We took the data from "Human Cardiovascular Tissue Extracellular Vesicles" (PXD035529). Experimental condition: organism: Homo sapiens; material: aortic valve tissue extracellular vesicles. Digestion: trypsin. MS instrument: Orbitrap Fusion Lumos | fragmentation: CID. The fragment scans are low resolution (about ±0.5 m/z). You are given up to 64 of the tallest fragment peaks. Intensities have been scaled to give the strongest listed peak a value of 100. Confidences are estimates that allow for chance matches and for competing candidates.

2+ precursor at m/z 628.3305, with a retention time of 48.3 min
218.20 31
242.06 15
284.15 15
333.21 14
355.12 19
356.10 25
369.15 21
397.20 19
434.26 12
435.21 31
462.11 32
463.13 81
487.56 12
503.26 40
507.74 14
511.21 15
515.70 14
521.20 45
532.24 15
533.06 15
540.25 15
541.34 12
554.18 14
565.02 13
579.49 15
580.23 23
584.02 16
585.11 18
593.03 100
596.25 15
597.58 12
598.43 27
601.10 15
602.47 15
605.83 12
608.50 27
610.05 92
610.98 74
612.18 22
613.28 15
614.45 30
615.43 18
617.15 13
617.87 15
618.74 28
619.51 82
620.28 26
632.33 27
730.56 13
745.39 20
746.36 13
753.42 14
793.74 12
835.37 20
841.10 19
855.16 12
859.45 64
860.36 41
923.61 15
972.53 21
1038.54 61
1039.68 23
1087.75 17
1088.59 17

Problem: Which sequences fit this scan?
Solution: APDINIEGLDAK (confidence 99%)

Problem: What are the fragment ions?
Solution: {"y2+": 218.20, "b3+": 284.15, "y3+": 333.21, "a4+": 369.15, "b4+": 397.20, "y5+": 503.26, "b5+": 511.21, "y11++": 593.03, "parent-H2O++": 619.51, "y6+": 632.33, "y7+": 745.39, "b7+": 753.42, "y8+": 859.45, "y8+ M+1": 860.36, "b9+": 923.61, "y9+": 972.53, "b10+": 1038.54, "b10+ M+1": 1039.68}